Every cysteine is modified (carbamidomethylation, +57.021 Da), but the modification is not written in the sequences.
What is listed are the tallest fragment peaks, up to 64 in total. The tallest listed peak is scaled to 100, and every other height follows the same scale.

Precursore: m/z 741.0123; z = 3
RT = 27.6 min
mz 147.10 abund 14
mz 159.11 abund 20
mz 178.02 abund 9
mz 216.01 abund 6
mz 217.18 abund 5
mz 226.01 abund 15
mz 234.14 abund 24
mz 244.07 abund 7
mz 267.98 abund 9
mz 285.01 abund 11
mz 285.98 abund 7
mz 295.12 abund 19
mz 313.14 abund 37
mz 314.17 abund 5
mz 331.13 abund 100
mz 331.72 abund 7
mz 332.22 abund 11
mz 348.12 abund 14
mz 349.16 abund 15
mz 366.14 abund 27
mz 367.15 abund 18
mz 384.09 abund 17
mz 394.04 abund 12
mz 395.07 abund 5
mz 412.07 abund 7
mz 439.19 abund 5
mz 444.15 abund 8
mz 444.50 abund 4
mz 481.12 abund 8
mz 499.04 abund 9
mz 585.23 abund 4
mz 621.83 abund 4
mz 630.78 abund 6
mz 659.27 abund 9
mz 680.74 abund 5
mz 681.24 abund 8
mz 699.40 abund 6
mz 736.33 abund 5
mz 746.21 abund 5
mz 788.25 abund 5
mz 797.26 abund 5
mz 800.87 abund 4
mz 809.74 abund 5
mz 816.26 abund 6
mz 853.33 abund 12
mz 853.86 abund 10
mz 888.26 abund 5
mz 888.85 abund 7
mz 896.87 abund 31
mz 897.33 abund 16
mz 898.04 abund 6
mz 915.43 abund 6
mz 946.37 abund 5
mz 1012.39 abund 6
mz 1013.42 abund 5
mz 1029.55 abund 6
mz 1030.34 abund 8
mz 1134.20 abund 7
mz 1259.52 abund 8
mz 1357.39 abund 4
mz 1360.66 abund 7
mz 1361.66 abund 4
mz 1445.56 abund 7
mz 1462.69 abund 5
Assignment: QNSVSSEETDDNKQNTLPSK (0.99)
Modifications: none | Chemical formula: C88H145N27O40 | Theoretical neutral mass: 2220.0142 Da | Intensity explained: 49% | Bond coverage: 13 of 19 | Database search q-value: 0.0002 | Residues whose order the peaks leave open: Q1-V4, N15-T16
Assignments: 147.10: y1 | 216.01: y2-H2O | 226.01: b2-NH3 | 234.14: y2 | 313.14: b3-NH3 or y3-H2O | 331.13: y3 | 394.04: y7++ | 412.07: b4-NH3 | 444.15: y4 | 499.04: b5-NH3 | 585.23: b6-H2O | 659.27: y6 | 681.24: y12++ | 736.33: y13-H2O++ | 800.87: y14-H2O++ | 809.74: y14++ | 853.33: y15++ | 896.87: y16++ | 915.43: y8 | 1029.55: y9 | 1259.52: y11 | 1360.66: y12 | 1361.66: y12 iso1

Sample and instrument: The protease used was trypsin. Fragmentation was done with HCD. Fragment m/z values are accurate only to about 0.5.